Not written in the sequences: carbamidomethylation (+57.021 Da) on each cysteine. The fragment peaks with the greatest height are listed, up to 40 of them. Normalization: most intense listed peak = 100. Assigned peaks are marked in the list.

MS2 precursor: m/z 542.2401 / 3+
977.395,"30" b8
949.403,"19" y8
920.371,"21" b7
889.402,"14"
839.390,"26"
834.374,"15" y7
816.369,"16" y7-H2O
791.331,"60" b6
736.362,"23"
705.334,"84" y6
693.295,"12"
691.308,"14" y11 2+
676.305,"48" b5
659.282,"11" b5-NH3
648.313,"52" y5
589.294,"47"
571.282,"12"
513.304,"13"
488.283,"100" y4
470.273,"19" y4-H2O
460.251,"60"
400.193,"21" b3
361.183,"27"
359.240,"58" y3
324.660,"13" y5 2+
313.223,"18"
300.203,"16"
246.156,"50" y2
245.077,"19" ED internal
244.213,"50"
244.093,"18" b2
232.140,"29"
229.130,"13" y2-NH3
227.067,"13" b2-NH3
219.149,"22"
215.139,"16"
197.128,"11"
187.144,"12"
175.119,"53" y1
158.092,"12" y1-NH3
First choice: DQRFEDEGCEIAR
How sure: 99%
Chemical formula: C65H101N21O26S
Calculated mass: 1623.6947 Da
Precursor mass error: +2.3 ppm
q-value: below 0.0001
Protein: START domain-containing protein (EHI_080260, C4M8Y1)
Position in protein: 98-110
Taxon: Entamoeba histolytica
Apparently also in the isolation window: KAIAEM[Oxidation]DNFEVEGR, charge 3, m/z 542.26; its peaks: 232.140 is y2; 313.223 is b3; 361.183 is y3; 460.251 is y4; 513.304 is b5; 589.294 is y5; 736.362 is y6; 889.402 is b8

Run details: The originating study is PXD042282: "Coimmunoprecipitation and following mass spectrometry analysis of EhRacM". Sample species: Entamoeba histolytica HM-1:IMSS. The sample: strain: HM-1:IMSS; material: trophozoites; genotype: empty vector (pEhEx-HA mock); treatment: DSP crosslinking; medium: BIS medium; extract: anti-HA co-immunoprecipitation eluate. Proteins were digested with trypsin. The instrument was Orbitrap Fusion Lumos.